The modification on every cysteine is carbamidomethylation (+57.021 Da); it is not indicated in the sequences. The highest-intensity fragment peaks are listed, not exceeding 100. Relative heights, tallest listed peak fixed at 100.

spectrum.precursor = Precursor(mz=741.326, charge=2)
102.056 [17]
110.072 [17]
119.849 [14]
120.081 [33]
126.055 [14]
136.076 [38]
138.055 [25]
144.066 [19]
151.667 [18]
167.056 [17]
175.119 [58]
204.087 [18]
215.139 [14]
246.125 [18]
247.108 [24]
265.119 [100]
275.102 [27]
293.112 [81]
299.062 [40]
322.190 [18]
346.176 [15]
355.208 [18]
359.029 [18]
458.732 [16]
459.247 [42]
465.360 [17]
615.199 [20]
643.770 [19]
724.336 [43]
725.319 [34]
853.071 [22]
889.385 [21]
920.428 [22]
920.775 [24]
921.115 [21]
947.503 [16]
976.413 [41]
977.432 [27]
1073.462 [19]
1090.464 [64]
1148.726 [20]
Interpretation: EYVNSNSNDHFR (high)
Share of listed intensity explained: 49% | Backbone bonds with an ion: 7 of 11 | Residues whose order the peaks leave open: E1-Y2, N6-D9
What each peak is: y1 at 175.119; y2 at 322.190; y3 at 459.247; y7 at 889.385; y8 at 976.413; y9 at 1090.464; b2 at 293.112; b2-H2O at 275.102; a1 at 102.056; a2 at 265.119; Imm-H at 110.072; Imm-F at 120.081; Imm-Y at 136.076

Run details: The peptides come from proteins digested with trypsin. Fragmentation was done with HCD.